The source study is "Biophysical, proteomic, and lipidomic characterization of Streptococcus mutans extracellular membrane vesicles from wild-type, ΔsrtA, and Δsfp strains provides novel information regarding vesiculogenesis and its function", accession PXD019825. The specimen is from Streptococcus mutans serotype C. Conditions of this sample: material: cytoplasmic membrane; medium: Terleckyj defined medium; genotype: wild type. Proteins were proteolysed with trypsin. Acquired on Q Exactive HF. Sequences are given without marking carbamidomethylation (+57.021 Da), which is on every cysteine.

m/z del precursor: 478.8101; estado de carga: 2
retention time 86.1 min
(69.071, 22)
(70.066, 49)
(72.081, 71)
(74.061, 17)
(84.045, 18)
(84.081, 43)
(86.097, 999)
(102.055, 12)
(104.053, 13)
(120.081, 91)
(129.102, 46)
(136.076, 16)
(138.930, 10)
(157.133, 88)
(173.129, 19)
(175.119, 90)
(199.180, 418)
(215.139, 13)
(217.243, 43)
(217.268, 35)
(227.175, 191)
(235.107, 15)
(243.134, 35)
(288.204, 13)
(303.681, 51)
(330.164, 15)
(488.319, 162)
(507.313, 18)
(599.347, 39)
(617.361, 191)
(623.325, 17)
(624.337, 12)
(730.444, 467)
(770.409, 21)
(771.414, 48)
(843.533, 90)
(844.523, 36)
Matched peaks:
| m/z | ion |
|---|---|
| 84.045 | imm. E-H2O |
| 86.097 | imm. L/I |
| 102.055 | imm. E |
| 175.119 | y1 |
| 199.180 | a2 |
| 215.139 | int LE-CO |
| 227.175 | b2 |
| 243.134 | int LE |
| 288.204 | y2 |
| 330.164 | int LES |
| 488.319 | y4 |
| 599.347 | y5-H2O |
| 617.361 | y5 |
| 730.444 | y6 |
| 843.533 | y7 |
Suggested sequence: ILLESLLR [firm, 99%]
Chemical formula: C44H81N11O12 | Calculated monoisotopic mass: 955.6066 Da | Mass error: -1.0 ppm | Matched intensity: 78% | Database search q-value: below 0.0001 | Protein match: Aconitate hydratase A (acn, Q59938) | Protein's organism: Streptococcus mutans